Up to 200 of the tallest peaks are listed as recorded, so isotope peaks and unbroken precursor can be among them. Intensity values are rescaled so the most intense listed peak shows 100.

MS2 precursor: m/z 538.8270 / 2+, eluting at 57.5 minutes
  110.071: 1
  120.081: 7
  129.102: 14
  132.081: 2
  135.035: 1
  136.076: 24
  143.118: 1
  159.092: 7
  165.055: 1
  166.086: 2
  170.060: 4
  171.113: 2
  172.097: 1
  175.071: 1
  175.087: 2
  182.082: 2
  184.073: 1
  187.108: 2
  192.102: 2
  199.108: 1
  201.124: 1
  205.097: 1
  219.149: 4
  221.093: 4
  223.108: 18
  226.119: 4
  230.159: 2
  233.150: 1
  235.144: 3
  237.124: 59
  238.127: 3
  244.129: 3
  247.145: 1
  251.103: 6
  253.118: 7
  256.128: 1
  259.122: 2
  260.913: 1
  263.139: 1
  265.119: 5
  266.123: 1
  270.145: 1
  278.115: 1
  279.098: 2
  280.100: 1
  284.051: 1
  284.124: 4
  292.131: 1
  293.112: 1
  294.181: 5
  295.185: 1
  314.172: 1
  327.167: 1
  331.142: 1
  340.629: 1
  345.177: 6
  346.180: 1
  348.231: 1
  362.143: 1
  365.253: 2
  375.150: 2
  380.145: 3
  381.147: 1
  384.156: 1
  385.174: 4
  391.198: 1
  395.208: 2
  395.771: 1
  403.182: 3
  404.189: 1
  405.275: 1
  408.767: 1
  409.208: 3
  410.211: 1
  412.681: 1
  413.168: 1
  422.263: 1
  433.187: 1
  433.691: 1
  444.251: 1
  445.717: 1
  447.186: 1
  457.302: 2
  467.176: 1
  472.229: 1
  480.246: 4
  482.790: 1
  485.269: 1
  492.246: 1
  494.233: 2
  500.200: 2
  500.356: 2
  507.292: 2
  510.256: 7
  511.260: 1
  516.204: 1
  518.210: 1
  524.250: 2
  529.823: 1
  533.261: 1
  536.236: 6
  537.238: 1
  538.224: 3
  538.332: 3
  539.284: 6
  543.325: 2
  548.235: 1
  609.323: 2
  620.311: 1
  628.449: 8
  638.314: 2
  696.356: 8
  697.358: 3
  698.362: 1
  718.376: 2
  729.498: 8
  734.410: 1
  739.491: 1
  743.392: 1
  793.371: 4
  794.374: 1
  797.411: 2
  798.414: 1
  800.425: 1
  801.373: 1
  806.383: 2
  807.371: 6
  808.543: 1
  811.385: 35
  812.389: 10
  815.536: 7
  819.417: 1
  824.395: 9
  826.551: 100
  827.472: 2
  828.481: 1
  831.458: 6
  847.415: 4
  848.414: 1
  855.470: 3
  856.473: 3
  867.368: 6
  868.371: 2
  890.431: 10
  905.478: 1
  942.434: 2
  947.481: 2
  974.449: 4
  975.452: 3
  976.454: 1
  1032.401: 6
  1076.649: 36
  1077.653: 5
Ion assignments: 500.36 (y4) | 628.45 (y5 +K) | 729.50 (y6 +T) | 365.25 (y6²⁺) | 826.55 (y7 +P) | 251.10 (b2 +SY) | 808.54 (y7-H2O) | 223.11 (a2) | 529.82 (p-H2O²⁺) | 1076.65 (p) | 136.08 (immonium Y) | 1077.65 (p isotope)
Peptide: SYPTKVRLI (90%)
Mods: none; Molecular formula: C50H85N13O13; Calculated monoisotopic mass: 1075.6390 Da; Cleavages seen: 4 of 8; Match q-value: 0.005; Precursor neutral mass: 1075.639 Da; Order not fixed by the main ion series: S1-Y2, V6-I9
Likely interfering peptide: TYDSVTDKF (2+), giving 166.09 (y1) | 265.12 (b2) | 294.18 (y2) | 380.15 (b3) | 409.21 (y3) | 467.18 (b4) | 510.26 (y4) | 609.32 (y5) | 696.36 (y6) | 811.39 (y7) | 974.45 (y8)

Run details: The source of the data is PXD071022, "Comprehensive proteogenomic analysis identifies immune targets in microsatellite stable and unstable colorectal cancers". Sample: Homo sapiens. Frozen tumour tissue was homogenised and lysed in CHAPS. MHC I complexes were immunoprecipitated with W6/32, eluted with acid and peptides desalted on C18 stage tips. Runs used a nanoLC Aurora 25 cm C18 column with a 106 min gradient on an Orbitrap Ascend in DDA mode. Recorded for this sample: material: primary tumor tissue (colon); clinical group: colorectal adenocarcinoma; extract: HLA class I peptides (W6/32 immunoprecipitation). Protease: none. The instrument was Orbitrap Ascend.